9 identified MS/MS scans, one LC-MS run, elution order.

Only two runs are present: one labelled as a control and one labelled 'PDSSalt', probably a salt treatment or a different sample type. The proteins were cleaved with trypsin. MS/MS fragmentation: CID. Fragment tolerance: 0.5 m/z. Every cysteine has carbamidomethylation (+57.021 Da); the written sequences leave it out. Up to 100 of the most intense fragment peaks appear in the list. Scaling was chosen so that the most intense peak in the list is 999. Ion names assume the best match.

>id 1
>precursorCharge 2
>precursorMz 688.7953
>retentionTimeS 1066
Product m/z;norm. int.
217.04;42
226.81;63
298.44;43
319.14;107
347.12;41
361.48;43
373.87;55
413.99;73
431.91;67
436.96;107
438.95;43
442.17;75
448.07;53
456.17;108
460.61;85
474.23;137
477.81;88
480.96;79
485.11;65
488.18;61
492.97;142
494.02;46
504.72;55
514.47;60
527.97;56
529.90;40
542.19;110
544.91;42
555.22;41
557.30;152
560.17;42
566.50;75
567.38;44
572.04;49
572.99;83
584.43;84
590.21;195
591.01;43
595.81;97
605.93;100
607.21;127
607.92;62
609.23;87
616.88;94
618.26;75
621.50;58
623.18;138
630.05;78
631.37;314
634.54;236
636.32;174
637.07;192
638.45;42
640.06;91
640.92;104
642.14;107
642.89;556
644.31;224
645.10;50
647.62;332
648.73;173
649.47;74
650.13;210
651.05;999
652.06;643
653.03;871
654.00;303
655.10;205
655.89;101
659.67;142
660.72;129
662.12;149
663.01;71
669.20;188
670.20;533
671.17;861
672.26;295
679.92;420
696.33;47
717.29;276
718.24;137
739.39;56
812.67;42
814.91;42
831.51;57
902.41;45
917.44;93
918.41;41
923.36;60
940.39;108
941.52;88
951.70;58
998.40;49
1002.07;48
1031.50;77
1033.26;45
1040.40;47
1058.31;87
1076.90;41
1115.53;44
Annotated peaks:
319.14	y3
456.17	y4
557.30	y5
717.29	y6
917.44	y8
1031.50	y9
631.37	y11^2+
1058.31	b9
442.17	b4-H2O
642.14	b6-H2O
1040.40	b9-H2O
217.04	a2
679.92	precursor-H2O^2+
718.24	y6 13C
918.41	y8 13C
Rank 1: DETNSICTHGSR
Estimated confidence: confident, 99%
Other candidates: -
Theoretical neutral mass: 1375.5786 Da
Bond coverage: 7 of 11
Precursor neutral mass: 1375.576 Da

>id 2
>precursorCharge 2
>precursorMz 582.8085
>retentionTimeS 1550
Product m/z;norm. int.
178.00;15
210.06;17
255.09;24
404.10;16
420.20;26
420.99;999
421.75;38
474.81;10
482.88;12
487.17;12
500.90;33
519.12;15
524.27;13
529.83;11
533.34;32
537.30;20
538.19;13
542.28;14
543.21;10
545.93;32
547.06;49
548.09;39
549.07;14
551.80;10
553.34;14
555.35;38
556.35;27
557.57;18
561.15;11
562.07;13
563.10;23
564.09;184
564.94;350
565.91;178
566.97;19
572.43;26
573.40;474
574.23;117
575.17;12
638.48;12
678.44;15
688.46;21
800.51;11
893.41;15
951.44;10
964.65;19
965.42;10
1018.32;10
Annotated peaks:
255.09	b3-NH3
573.40	precursor-H2O^2+
Rank 1: LSASQSEITTK
Estimated confidence: confident, 99%
Other candidates: -
Theoretical neutral mass: 1163.6034 Da
Bond coverage: 0 of 10
Precursor neutral mass: 1163.602 Da

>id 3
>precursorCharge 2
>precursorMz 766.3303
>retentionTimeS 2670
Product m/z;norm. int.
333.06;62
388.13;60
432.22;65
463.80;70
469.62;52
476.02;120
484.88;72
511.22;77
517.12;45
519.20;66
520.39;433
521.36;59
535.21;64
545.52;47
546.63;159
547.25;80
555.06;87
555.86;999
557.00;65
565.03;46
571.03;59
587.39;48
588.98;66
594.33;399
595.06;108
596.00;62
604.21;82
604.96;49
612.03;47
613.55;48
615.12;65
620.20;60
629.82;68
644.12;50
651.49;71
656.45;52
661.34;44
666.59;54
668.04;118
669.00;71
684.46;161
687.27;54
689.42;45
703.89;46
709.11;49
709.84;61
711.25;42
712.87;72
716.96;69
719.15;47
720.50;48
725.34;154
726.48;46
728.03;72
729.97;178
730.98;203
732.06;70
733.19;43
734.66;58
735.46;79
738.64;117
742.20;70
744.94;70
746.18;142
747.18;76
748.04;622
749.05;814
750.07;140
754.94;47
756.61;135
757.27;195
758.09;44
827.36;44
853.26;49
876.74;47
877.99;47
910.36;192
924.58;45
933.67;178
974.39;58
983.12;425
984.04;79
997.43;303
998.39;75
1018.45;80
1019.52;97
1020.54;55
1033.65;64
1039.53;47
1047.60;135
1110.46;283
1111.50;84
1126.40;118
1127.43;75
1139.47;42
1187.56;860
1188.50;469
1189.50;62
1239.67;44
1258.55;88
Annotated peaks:
853.26	y7
910.36	y8
997.43	y9
1126.40	y10
1239.67	y11
535.21	b4
1139.47	b10
388.13	b3-H2O
517.12	b4-H2O
604.21	b5-H2O
661.34	b6-H2O
594.33	a5
757.27	precursor-H2O^2+
998.39	y9 13C
1127.43	y10 13C
Rank 1: EYIESGDTDEAFR
Estimated confidence: probable, 90%
Other candidates: -
Theoretical neutral mass: 1530.6474 Da
Bond coverage: 6 of 12
Precursor neutral mass: 1530.646 Da

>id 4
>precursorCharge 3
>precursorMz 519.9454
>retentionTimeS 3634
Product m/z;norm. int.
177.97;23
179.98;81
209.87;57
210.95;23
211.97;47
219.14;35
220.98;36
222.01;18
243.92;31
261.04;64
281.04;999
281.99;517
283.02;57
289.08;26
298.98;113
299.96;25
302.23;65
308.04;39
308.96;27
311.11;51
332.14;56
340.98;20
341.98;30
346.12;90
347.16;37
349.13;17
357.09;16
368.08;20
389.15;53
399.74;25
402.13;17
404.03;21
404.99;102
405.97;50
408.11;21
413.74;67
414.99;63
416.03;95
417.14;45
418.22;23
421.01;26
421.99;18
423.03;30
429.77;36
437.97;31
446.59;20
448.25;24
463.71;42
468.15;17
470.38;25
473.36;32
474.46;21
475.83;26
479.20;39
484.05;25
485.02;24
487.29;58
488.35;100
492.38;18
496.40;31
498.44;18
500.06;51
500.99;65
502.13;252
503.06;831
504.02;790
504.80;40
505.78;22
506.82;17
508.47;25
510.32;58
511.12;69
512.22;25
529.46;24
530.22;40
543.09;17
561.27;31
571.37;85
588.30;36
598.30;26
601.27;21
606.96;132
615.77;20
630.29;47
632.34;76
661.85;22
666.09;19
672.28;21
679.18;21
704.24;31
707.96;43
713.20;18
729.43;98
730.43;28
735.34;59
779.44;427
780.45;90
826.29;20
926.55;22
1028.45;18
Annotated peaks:
289.08	y2
346.12	y3
729.43	y7
571.37	b11^2+
606.96	b12^2+
730.43	y7 13C
Rank 1: SLEGLTVEQALAGNR
Estimated confidence: probable, 90%
Other candidates: -
Theoretical neutral mass: 1556.8158 Da
Bond coverage: 4 of 14
Precursor neutral mass: 1556.814 Da

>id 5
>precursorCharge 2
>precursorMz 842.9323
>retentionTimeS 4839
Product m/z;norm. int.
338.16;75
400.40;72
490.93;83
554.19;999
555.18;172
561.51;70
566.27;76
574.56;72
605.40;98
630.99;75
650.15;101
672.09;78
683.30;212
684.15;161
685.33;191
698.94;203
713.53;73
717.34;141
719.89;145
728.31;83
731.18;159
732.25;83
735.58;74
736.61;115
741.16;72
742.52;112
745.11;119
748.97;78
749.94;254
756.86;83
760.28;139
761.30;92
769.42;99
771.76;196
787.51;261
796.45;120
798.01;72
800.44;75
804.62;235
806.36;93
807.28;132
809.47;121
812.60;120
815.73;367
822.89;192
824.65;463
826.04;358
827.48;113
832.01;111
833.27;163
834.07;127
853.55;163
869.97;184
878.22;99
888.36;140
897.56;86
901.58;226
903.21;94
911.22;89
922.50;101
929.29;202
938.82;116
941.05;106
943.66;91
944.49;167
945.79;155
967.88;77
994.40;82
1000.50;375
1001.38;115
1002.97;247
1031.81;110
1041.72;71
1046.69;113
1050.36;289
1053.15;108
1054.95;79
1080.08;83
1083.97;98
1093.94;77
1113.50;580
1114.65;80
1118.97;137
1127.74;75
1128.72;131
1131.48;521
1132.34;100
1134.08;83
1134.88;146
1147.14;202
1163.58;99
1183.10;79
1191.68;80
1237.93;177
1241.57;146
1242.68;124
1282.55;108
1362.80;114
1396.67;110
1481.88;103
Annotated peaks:
554.19	y4
683.30	y5
796.45	y6
1000.50	y8
1113.50	y9
1241.57	y10
685.33	b7
742.52	b8
1131.48	b11
1001.38	y8 13C
1114.65	y9 13C
1132.34	b11 13C
1242.68	y10 13C
Rank 1: AGDSIQLGFLEPFYK
Estimated confidence: confident, 99%
Other candidates: -
Theoretical neutral mass: 1683.8508 Da
Bond coverage: 7 of 14
Precursor neutral mass: 1683.850 Da

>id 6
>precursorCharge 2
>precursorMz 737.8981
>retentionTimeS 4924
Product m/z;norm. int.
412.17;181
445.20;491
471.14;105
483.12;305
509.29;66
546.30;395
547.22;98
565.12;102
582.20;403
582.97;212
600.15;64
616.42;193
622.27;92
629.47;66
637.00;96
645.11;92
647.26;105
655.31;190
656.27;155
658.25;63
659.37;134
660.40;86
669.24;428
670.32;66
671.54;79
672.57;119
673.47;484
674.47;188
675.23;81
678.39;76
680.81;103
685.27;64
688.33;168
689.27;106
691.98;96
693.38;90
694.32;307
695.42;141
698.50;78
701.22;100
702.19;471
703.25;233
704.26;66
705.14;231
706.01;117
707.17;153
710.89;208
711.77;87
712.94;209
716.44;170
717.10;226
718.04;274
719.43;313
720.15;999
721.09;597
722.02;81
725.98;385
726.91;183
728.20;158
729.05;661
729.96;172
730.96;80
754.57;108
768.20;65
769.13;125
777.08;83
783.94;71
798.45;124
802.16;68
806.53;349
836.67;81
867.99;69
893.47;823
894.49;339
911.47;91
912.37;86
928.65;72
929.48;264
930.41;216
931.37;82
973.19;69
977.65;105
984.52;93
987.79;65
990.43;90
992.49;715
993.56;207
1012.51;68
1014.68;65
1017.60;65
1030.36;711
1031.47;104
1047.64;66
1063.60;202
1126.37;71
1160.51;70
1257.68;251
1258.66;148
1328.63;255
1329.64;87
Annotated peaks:
445.20	y4
546.30	y5
659.37	y6
806.53	y7
893.47	y8
992.49	y9
1063.60	y10
616.42	y12^2+
673.47	y14^2+
412.17	b5
483.12	b6
582.20	b7
669.24	b8
929.48	b10
1030.36	b11
1257.68	b13
1328.63	b14
911.47	b10-H2O
1012.51	b11-H2O
1126.37	b12-H2O
729.05	precursor-H2O^2+
547.22	y5 13C
670.32	b8 13C
894.49	y8 13C
993.56	y9 13C
1031.47	b11 13C
1258.66	b13 13C
1329.64	b14 13C
Rank 1: (ac)-SGGPAAVSFLTNIAK
Estimated confidence: confident, 99%
Other candidates: -
Theoretical neutral mass: 1473.7827 Da
Bond coverage: 11 of 14
Precursor neutral mass: 1473.782 Da

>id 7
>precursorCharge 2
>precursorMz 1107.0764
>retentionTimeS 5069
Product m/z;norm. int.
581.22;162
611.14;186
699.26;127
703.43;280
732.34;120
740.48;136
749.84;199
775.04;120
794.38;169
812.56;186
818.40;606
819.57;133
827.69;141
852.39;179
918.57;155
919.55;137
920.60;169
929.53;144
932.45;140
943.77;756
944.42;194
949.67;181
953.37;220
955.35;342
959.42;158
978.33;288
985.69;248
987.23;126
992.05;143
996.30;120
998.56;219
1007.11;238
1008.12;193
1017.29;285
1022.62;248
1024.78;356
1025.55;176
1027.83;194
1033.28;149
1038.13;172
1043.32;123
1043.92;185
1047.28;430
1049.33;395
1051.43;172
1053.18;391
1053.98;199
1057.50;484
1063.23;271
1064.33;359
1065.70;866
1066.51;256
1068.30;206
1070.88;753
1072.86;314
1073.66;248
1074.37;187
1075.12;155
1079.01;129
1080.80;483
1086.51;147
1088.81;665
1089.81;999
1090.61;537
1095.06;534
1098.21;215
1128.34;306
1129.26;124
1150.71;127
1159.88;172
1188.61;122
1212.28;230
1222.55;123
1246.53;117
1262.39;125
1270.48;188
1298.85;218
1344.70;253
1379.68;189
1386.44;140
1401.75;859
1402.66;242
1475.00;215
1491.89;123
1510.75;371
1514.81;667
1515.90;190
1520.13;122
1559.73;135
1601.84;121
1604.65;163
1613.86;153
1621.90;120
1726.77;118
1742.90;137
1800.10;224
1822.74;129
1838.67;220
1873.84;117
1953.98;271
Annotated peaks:
703.43	y6
818.40	y7
1344.70	y12
1401.75	y13
1514.81	y14
1613.86	y15
1742.90	y16
985.69	y19^2+
699.26	b7
812.56	b8
1510.75	b15
1953.98	b19
794.38	b8-H2O
1098.21	precursor-H2O^2+
819.57	y7 13C
1402.66	y13 13C
1515.90	y14 13C
Rank 1: WGGLGEVLGGNELIDSQLDIK
Estimated confidence: confident, 99%
Other candidates: -
Theoretical neutral mass: 2212.1376 Da
Bond coverage: 9 of 20
Precursor neutral mass: 2212.138 Da

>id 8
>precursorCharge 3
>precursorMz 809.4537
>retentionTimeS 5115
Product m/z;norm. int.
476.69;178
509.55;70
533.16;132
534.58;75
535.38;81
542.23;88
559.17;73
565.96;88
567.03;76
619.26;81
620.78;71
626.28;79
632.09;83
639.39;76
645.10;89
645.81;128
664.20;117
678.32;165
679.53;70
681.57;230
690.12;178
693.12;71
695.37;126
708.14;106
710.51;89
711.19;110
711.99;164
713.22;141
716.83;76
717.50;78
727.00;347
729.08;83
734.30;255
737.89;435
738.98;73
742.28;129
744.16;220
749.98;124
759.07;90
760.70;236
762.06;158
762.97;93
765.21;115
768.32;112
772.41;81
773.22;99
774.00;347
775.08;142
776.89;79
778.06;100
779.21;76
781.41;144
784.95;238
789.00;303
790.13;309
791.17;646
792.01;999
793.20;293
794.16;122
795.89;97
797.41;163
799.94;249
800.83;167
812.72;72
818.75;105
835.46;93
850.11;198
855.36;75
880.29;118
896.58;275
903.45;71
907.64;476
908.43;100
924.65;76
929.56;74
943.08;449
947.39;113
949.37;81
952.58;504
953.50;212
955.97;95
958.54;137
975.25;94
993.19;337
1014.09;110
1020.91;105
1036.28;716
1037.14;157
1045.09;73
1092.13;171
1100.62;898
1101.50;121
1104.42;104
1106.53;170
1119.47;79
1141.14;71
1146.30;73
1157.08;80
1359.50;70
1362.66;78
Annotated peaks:
855.36	y9
952.58	y10
744.16	y15^2+
850.11	y17^2+
907.64	y18^2+
943.08	y19^2+
1036.28	y20^2+
1100.62	y21^2+
1157.08	y22^2+
542.23	b4
632.09	b11^2+
681.57	b12^2+
737.89	b13^2+
781.41	y8-NH3
953.50	y10 13C
Rank 1: ILEWADIVNAHVIPGPGIVDGLK
Estimated confidence: confident, 99%
Other candidates: -
Theoretical neutral mass: 2425.3369 Da
Bond coverage: 11 of 22
Precursor neutral mass: 2425.339 Da

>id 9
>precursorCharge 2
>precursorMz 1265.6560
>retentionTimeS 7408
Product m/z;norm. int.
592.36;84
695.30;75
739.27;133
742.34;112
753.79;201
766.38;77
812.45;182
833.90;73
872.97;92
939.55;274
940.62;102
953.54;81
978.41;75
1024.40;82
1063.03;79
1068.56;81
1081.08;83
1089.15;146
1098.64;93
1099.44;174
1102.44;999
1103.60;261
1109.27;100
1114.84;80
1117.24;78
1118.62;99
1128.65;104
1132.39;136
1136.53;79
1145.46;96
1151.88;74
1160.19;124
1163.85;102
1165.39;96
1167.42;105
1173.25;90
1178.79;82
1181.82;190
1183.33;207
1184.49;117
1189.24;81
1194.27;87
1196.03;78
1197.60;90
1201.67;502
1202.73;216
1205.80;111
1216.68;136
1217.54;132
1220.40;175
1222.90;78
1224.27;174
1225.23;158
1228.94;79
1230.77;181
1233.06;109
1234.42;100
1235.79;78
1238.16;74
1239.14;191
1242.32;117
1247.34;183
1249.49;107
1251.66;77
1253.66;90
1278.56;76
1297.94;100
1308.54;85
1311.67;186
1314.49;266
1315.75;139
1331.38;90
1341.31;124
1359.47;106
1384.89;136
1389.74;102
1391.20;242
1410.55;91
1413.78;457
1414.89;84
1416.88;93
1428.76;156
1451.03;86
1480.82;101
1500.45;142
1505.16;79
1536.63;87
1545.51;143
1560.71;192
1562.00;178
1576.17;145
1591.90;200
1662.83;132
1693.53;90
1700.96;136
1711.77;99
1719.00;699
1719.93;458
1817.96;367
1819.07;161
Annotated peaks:
592.36	y6
739.27	y7
939.55	y9
1102.44	y10
1201.67	y11
1413.78	y13
1560.71	y14
1719.00	y16
1817.96	y17
812.45	b9
1216.68	b13
1428.76	b15
1591.90	b16
1700.96	y16-H2O
695.30	b8-H2O
1311.67	b14-H2O
940.62	y9 13C
1103.60	y10 13C
1202.73	y11 13C
1414.89	y13 13C
1719.93	y16 13C
1819.07	y17 13C
Rank 1: GDGLGAEIVGTFVLVYTVFSATDAK
Estimated confidence: probable, 90%
Other candidates: -
Theoretical neutral mass: 2529.3003 Da
Bond coverage: 10 of 24
Precursor neutral mass: 2529.297 Da